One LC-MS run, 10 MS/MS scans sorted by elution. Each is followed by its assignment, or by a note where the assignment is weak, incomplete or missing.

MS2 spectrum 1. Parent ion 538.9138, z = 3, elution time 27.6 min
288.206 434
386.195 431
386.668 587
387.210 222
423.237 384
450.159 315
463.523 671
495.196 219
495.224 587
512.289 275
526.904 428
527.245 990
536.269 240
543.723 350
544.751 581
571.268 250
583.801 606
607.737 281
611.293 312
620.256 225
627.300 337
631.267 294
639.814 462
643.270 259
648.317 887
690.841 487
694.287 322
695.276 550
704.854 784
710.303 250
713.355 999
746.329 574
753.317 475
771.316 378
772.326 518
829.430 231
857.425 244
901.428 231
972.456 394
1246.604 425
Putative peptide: not identified

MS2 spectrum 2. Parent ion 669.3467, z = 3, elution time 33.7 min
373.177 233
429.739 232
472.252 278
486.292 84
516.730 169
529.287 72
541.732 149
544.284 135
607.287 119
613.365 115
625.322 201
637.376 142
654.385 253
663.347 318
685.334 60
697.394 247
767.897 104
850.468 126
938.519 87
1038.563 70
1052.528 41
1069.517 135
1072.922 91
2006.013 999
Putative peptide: RTDVPKGEAN[Deamidated]SIITSFNR (high, 90%)
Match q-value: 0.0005
Ions assigned: 850.468 [y7] | 1052.528 [y9] | 767.897 [y14(2+)] | 373.177 [b3] | 472.252 [b4] | 697.394 [b6] | 1069.517 [b10] | 607.287 [y5-17] | 663.347 [p-18(3+)] | 2006.013 [p]

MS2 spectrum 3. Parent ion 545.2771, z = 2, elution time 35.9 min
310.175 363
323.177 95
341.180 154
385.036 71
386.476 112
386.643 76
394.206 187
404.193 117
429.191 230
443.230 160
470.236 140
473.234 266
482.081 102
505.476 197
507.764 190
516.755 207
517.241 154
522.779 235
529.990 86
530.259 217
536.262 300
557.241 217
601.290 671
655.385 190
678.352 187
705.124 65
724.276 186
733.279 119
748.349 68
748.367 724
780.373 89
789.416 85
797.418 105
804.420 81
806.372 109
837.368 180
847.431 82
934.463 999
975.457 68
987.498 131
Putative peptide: GPSVFAGYYK via the M+1 peak (very high, 99%)
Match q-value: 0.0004
Ions assigned: 310.175 [y2] | 473.234 [y3] | 530.259 [y4] | 601.290 [y5] | 748.367 [y6] | 847.431 [y7] | 934.463 [y8] | 341.180 [b4] | 470.236 [b5-18] | 536.262 [p-17(2+)]

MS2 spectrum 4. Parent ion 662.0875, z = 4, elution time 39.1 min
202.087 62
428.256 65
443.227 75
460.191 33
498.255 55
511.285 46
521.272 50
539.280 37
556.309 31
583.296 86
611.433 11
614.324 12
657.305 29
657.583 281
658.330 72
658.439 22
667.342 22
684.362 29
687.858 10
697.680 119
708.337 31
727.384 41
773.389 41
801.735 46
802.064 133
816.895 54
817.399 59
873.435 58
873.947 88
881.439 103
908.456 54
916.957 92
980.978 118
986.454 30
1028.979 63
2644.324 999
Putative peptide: QISNLQQSISDAEQ[Deamidated]RGENALKDAK via the M+1 peak (high, 85%); something unlisted (very low, 15%)
Ions assigned: 773.389 [y14(2+)] | 816.895 [y15(2+)] | 873.435 [y16(2+)] | 916.957 [y17(2+)] | 980.978 [y18(2+)] | 801.735 [y22(3+)] | 443.227 [b4] | 556.309 [b5] | 684.362 [b6] | 908.456 [y17-17(2+)] | 539.280 [b5-17] | 667.342 [b6-17] | 881.439 [b8-18] | 657.583 [p-17(4+)] | 2644.324 [p] | 802.064 [y22(3+) 13C] | 817.399 [y15(2+) 13C]

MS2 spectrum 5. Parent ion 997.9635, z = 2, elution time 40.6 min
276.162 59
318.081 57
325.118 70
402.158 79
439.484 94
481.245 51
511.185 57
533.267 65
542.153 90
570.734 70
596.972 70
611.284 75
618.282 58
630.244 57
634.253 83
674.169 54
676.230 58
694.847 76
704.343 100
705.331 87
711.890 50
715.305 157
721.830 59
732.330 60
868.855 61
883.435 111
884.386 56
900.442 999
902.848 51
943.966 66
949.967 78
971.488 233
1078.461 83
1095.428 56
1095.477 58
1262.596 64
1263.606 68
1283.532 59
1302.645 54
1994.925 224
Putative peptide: GFDAGAN[Deamidated]VYQAPPSSLDER (low, 50%); GFDAGANVYQ[Deamidated]APPSSLDER (very low, 5%); something unlisted (low, 45%)
Ions assigned, assuming the first: 900.442 [y8] | 971.488 [y9] | 1262.596 [y11] | 634.253 [b7] | 1095.477 [b11] | 402.158 [y3-17] | 715.305 [b8-18] | 1078.461 [b11-17] | 1994.925 [p] | 1263.606 [y11 13C]

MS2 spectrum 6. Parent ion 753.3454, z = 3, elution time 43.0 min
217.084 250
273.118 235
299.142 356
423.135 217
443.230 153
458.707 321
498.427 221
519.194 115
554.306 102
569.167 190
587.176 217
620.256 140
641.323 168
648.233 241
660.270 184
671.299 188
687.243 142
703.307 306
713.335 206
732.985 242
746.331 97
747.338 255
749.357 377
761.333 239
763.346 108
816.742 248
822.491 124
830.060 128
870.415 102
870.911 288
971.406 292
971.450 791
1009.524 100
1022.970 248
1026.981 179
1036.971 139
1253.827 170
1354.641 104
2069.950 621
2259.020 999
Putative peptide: TSQN[Deamidated]SELNN[Deamidated]MQDLVEDYKK (very low, 30%); TSQN[Deamidated]SELN[Deamidated]NMQDLVEDYKK (very low, 25%); TSQN[Deamidated]SELNNMQ[Deamidated]DLVEDYKK (very low, 15%); something unlisted (very low, 30%)
Ions assigned, assuming the first: 1009.524 [y8] | 749.357 [y12(2+)] | 870.415 [y14(2+)] | 971.450 [y16(2+)] | 2069.950 [y17] | 761.333 [b7] | 1026.981 [y17-17(2+)] | 299.142 [b3-18] | 747.338 [p-18(3+)]

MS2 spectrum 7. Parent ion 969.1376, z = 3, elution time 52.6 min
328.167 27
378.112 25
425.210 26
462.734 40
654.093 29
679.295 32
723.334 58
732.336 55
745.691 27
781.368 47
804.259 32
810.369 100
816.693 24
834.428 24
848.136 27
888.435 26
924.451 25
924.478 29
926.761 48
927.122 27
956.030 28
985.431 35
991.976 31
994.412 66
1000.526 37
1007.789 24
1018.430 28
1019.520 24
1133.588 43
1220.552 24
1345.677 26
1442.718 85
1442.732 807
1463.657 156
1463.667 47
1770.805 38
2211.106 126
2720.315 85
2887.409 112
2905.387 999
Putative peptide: AGGPGGSTWEHVQQAPPDPIIGVNDSYR (high, 90%)
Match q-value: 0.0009
Ions assigned: 425.210 [y3] | 810.369 [y7] | 1133.588 [y10] | 1345.677 [y12] | 1442.732 [y13] | 2720.315 [y25] | 1463.667 [b15] | 732.336 [b15(2+)] | 991.976 [b20(2+)] | 1019.520 [y9-17] | 723.334 [b15-18(2+)] | 2905.387 [p]

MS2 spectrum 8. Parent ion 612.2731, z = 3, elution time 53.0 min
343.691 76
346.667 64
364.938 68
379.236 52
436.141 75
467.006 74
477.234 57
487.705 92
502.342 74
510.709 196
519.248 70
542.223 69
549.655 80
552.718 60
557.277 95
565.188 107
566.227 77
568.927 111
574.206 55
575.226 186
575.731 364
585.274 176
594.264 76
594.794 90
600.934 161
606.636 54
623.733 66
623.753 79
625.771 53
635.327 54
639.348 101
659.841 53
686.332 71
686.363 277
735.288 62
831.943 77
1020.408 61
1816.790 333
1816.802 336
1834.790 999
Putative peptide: MPENLPDAQEPLWDR with an aluminium ion in place of three protons (+23.958 Da); the site is not settled (low, 40%); something unlisted (low, 60%)
Ions assigned: 686.363 [y5] | 343.691 [y5(2+)] | 625.771 [y10(2+)] | 585.274 [b5] | 1020.408 [b9] | 557.277 [a5]

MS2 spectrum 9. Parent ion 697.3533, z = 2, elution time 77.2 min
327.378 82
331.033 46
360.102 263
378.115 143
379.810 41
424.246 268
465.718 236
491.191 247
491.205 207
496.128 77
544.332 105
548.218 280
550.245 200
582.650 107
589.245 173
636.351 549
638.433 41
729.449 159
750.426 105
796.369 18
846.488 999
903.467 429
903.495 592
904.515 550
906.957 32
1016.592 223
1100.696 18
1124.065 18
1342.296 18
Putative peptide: C[Pyro-carbamidomethyl]SFLGPLYNLAR (low, 40%); something unlisted (low, 60%)
Ions assigned: 636.351 [y5] | 846.488 [y7] | 903.495 [y8] | 1016.592 [y9] | 378.115 [b3] | 491.191 [b4] | 548.218 [b5] | 360.102 [b3-18]

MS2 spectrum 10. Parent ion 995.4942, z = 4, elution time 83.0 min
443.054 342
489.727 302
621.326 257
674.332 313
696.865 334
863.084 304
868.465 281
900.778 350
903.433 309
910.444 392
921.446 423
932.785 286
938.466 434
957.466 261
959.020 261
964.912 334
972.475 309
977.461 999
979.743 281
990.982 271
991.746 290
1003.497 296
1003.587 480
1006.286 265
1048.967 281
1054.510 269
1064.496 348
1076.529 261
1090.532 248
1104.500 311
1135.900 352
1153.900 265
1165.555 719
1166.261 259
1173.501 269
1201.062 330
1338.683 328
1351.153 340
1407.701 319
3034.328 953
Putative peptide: NAHSATTWSGQYVGGAEARINTQWLLTSGTTEANAWK via the M+1 peak (very low, 35%); NAHSATTWSGQYVGGAEARIN[Deamidated]TQWLLTSGTTEANAWK (very low, 5%); N[Deamidated]AHSATTWSGQYVGGAEARINTQWLLTSGTTEANAWK (very low, 5%); something unlisted (low, 55%)
Ions assigned, assuming the first: 977.461 [y9] | 1064.496 [y10] | 1165.555 [y11] | 1201.062 [b23(2+)] | 863.084 [b24(3+)] | 900.778 [b25(3+)] | 938.466 [b26(3+)] | 903.433 [y8-17] | 990.982 [p-17(4+)]

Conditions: Sample from Chlamydomonas reinhardtii. The study asks how mitochondrial complex I, including the ferredoxin bridge and carbonic anhydrase domain, is assembled in Chlamydomonas reinhardtii, focusing on the assembly factor NDUFAF3. Mitochondria from a strain with C-terminally 3xFLAG-tagged NDUFAF3 were used for anti-FLAG immunoprecipitations, compared with wild-type mitochondria. Protein G immunoprecipitations with or without TYKY antibodies were also run, and interacting proteins were identified by mass spectrometry. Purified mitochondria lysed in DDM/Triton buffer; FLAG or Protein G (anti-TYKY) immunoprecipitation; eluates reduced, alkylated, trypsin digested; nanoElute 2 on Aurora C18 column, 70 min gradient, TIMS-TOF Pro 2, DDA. Recorded for this sample: material: purified mitochondria; extract: immunoprecipitation eluate. Proteolysis: trypsin. Measured on Q Exactive.